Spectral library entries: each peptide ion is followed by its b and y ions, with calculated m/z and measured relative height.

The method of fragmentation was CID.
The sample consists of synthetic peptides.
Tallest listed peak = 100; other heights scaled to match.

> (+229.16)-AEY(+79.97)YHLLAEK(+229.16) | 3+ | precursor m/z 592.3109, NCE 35
288.681 Th, 3 [y3(2+)] / 376.276 Th, 15 [y1] / 401.765 Th, 1 [y5(2+)] / 430.250 Th, 2 [b2] / 470.295 Th, 1 [y6(2+)] / 487.205 Th, 100 [b5(2+)] / 505.318 Th, 22 [y2] / 543.747 Th, 54 [b6(2+)]
576.355 Th, 51 [y3] / 600.289 Th, 21 [b7(2+)] / 635.807 Th, 26 [b8(2+)] / 673.280 Th, 3 [b3] / 689.440 Th, 58 [y4] / 700.328 Th, 12 [b9(2+)] / 802.524 Th, 17 [y5] / 836.343 Th, 9 [b4]
973.402 Th, 5 [b5]

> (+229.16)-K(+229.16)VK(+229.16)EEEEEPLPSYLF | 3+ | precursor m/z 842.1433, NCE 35
626.318 Th, 12 [y5] / 651.423 Th, 3 [b5(2+)] / 715.945 Th, 3 [b6(2+)] / 780.466 Th, 6 [b7(2+)] / 844.987 Th, 4 [b8(2+)] / 893.514 Th, 3 [b9(2+)] / 950.056 Th, 100 [b10(2+)] / 1042.098 Th, 11 [b12(2+)]
1123.630 Th, 28 [b13(2+)] / 1180.172 Th, 3 [b14(2+)]

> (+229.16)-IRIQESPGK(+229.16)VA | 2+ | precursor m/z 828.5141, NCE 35
343.254 Th, 3 [b1] / 499.355 Th, 6 [b2] / 546.381 Th, 3 [y3] / 603.403 Th, 4 [y4] / 612.439 Th, 2 [b3] / 657.391 Th, 28 [y10(2+)] / 700.456 Th, 25 [y5] / 734.456 Th, 100 [b9(2+)]
740.498 Th, 10 [b4] / 783.990 Th, 73 [b10(2+)] / 787.488 Th, 38 [y6] / 869.541 Th, 33 [b5] / 916.530 Th, 5 [y7] / 956.573 Th, 11 [b6] / 1044.589 Th, 5 [y8] / 1110.647 Th, 3 [b8]
1157.673 Th, 10 [y9] / 1313.774 Th, 2 [y10]

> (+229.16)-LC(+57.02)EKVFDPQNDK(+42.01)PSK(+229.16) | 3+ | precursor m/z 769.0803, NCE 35
280.684 Th, 2 [y3(2+)] / 343.254 Th, 2 [b1] / 365.737 Th, 3 [y4(2+)] / 376.276 Th, 20 [y1] / 380.715 Th, 1 [b4(2+)] / 423.250 Th, 1 [y5(2+)] / 430.249 Th, 2 [b5(2+)] / 463.308 Th, 5 [y2]
480.272 Th, 2 [y6(2+)] / 503.783 Th, 3 [b6(2+)] / 544.301 Th, 4 [y7(2+)] / 560.361 Th, 100 [y3] / 561.297 Th, 34 [b7(2+)] / 592.827 Th, 76 [y8(2+)] / 609.823 Th, 4 [b8(2+)] / 632.328 Th, 6 [b3]
650.341 Th, 14 [y9(2+)] / 673.852 Th, 5 [b9(2+)] / 723.875 Th, 9 [y10(2+)] / 730.466 Th, 28 [y4] / 760.422 Th, 33 [b4] / 788.387 Th, 9 [b11(2+)] / 837.457 Th, 2 [y12(2+)] / 845.493 Th, 9 [y5]
859.491 Th, 8 [b5] / 873.440 Th, 85 [b12(2+)] / 901.978 Th, 2 [y13(2+)] / 921.966 Th, 4 [b13(2+)] / 959.536 Th, 8 [y6] / 965.483 Th, 7 [b14(2+)] / 981.993 Th, 3 [y14(2+)] / 1006.559 Th, 14 [b6]
1087.594 Th, 1 [y7] / 1121.586 Th, 42 [b7] / 1184.647 Th, 3 [y8] / 1299.674 Th, 2 [y9] / 1346.698 Th, 3 [b9] / 1575.767 Th, 1 [b11]

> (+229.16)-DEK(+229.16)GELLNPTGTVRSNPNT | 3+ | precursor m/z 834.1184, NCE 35
331.161 Th, 2 [y3] / 345.197 Th, 6 [b1] / 416.252 Th, 2 [b3(2+)] / 445.204 Th, 4 [y4] / 474.240 Th, 3 [b2] / 509.284 Th, 40 [b5(2+)] / 565.827 Th, 33 [b6(2+)] / 572.291 Th, 5 [y11(2+)]
622.369 Th, 51 [b7(2+)] / 679.390 Th, 100 [b8(2+)] / 685.855 Th, 2 [y13(2+)] / 688.337 Th, 3 [y6] / 727.916 Th, 7 [b9(2+)] / 778.440 Th, 8 [b10(2+)] / 787.406 Th, 4 [y7] / 806.918 Th, 2 [y15(2+)]
857.475 Th, 2 [b12(2+)] / 888.453 Th, 4 [y8] / 907.009 Th, 3 [b13(2+)] / 945.475 Th, 14 [y9] / 985.060 Th, 4 [b14(2+)] / 1014.058 Th, 6 [y17(2+)] / 1017.562 Th, 4 [b5] / 1028.576 Th, 2 [b15(2+)]
1046.522 Th, 9 [y10] / 1078.579 Th, 12 [y18(2+)] / 1085.597 Th, 20 [b16(2+)] / 1130.646 Th, 5 [b6] / 1143.575 Th, 63 [y11] / 1243.730 Th, 7 [b7] / 1257.618 Th, 18 [y12] / 1357.773 Th, 11 [b8]
1370.702 Th, 5 [y13] / 1483.786 Th, 3 [y14]